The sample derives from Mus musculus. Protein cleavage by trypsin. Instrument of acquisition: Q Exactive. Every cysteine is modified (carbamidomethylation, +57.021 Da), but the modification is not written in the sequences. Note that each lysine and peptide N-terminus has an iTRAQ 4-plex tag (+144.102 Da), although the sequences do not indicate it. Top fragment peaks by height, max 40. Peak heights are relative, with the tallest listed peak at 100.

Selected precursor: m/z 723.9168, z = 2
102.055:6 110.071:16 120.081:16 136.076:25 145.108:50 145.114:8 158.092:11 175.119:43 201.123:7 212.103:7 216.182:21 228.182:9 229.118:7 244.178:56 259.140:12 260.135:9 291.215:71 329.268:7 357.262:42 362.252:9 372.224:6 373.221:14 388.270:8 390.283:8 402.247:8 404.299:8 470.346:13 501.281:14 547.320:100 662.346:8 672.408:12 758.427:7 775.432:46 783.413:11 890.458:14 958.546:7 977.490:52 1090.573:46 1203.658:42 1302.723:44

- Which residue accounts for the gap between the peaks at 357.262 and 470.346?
  Gap of 113.084 observed, consistent with residue mass 113.084 for leucine or isoleucine (L/I).

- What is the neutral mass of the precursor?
  That works out to 1445.819 Da: (m/z − 1.00728) × 2.

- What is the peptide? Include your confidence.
  VIISDIDGTITR [0.99]

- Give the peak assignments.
  145.108: whole tag | 158.092: y1-17 | 175.119: y1 | 201.123: int(IS) | 216.182: a1 | 229.118: int(DI) | 244.178: b1 | 259.140: y2-17 | 329.268: a2 | 357.262: b2 | 372.224: y3-17 | 470.346: b3 | 547.320: y5 | 662.346: y6 | 672.408: b5 | 775.432: y7 | 890.458: y8 | 977.490: y9 | 1090.573: y10 | 1203.658: y11